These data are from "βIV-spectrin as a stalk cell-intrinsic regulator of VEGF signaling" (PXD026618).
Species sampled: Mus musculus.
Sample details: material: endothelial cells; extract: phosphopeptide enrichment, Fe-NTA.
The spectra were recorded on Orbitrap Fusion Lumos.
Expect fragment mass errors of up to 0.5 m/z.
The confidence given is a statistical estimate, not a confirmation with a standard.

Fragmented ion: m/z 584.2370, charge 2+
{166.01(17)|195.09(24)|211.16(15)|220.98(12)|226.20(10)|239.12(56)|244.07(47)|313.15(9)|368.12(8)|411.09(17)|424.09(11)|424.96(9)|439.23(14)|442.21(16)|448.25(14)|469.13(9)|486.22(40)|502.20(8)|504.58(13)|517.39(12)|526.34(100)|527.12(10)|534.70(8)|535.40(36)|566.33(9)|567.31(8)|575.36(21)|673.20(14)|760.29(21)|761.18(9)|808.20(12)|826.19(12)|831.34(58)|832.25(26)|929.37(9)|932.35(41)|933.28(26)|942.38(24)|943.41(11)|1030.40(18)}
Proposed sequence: HTASGSSES[+79.9663]PK, probability 90%
Modified residues: phosphorylation on S9; Precursor mass error: -0.9 ppm; Share of listed intensity explained: 58%; Bond coverage: 4 of 10; From protein: Chromosome alignment-maintaining phosphoprotein 1 (Champ1, Q8K327); Location: 489-499; Protein's organism: Mus musculus; Order not fixed by the main ion series: A3-E8, P10-K11
Peak assignments: a(2) at 211.16, b(2)-H2O at 220.98, y(2)-H2O at 226.20, b(2) at 239.12, y(2) at 244.07, y(3)-H3PO4 at 313.15, y(3) at 411.09, y(4)-H3PO4 at 442.21, b(10)-H2O^2+ at 502.20, prec-H3PO4^2+ at 535.40, prec-H2O^2+ at 575.36, y(7)-H3PO4 at 673.20, y(8)-H3PO4 at 760.29, y(8)-H3PO4 iso1 at 761.18, b(9)-H3PO4 at 826.19, y(9)-H3PO4 at 831.34, y(9)-H3PO4 iso1 at 832.25, y(9) at 929.37, y(10)-H3PO4 at 932.35, y(10)-H3PO4 iso1 at 933.28, y(10) at 1030.40